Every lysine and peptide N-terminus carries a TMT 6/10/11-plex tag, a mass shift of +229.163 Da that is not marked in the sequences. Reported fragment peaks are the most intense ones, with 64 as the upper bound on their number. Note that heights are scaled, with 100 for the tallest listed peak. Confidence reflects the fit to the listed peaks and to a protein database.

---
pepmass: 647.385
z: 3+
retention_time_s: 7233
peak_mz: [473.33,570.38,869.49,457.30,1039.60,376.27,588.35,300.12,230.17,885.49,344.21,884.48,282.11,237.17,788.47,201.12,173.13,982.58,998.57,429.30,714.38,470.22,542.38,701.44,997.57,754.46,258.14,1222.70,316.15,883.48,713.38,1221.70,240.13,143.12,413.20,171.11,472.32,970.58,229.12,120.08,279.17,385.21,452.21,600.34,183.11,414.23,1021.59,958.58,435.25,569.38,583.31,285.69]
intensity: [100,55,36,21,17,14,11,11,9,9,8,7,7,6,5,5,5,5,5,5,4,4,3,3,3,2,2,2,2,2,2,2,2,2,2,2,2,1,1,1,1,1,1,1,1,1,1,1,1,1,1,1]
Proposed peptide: NLLPSDLGLSLDPK
ID confidence: 0.99
Calculated mass: 1939.1396 Da
Intensity explained: 89%
Bond coverage: 12 of 13
Protein: Carboxylic ester hydrolase (alpha-Est10, Q24204)
Position in protein: 358-371
Organism: Drosophila melanogaster
Precursor neutral mass: 1939.133 Da
Order taken from the database: P4-S5
Ions assigned:
- 473.33: y2
- 570.38: b3
- 869.49: b6
- 457.30: b2
- 1039.60: b8
- 376.27: y1
- 588.35: y3
- 300.12: internal-PSD
- 230.17: whole tag
- 344.21: b1
- 282.11: internal-PSD-18
- 237.17: y2^2
- 788.47: y5
- 201.12: internal-LS
- 173.13: internal-LS-28
- 982.58: b7
- 429.30: a2
- 470.22: internal-PSDLG
- 542.38: a3
- 701.44: y4
- 754.46: b5
- 258.14: internal-GLS
- 1222.70: b10-18 M+1
- 316.15: internal-SDL
- 1221.70: b10-18
- 240.13: internal-GLS-18
- 143.12: internal-LG-28
- 413.20: internal-LPSD
- 171.11: internal-LG
- 970.58: p^2
- 229.12: internal-DL
- 183.11: internal-LS-18
- 1021.59: b8-18
- 958.58: y7
- 583.31: internal-PSDLGL

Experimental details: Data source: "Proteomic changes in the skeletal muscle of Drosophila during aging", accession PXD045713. The origin of the sample is Drosophila melanogaster. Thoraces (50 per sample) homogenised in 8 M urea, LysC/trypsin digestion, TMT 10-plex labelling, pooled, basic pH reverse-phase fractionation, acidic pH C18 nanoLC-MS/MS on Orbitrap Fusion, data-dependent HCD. Conditions of this sample: run type: fraction series; strain: w1118; material: thorax (skeletal muscle), male; mixed conditions: age 1 week and 8 weeks; fraction: 2. Cleaved with trypsin. Data were collected with HCD fragmentation on Orbitrap Fusion.